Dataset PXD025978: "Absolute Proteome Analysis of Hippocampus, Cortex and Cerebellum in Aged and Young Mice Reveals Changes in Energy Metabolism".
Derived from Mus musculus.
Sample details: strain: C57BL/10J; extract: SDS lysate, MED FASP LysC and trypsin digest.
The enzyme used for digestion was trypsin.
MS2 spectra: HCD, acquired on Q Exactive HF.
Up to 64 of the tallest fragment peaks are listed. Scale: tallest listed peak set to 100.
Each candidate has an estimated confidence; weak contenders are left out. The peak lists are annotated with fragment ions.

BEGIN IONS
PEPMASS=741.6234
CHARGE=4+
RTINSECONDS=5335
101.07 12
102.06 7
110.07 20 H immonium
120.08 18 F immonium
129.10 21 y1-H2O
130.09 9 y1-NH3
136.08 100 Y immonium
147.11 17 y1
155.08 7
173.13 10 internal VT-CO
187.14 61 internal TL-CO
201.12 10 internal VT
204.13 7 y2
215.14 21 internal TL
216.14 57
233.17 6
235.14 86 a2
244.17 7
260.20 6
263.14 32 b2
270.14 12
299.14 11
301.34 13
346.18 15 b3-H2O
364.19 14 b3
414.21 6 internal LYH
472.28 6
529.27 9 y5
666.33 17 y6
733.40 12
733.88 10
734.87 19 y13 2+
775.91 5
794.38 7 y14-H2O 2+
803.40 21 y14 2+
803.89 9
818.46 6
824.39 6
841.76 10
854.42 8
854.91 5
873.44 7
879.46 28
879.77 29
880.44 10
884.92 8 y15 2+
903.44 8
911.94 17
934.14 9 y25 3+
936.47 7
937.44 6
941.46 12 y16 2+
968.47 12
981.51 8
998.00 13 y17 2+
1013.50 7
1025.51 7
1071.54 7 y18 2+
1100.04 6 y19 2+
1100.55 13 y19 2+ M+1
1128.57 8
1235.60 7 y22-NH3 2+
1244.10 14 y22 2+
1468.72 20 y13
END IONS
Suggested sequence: YVTLSSNGFLLYHPSINDYIHSTHGK, probability 0.99
Calculated mass: 2962.4614 Da; Precursor mass error: +1.1 ppm; Explained intensity: 63%; Bond coverage: 15 of 25; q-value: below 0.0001; Protein match: Arf-GAP with GTPase, ANK repeat and PH domain-containing protein 2 (Agap2, Q3UHD9); Protein's organism: Mus musculus; Measured neutral mass: 2962.464 Da; Order not shown by the fragments: S5-N7, P14-I20, S22-H24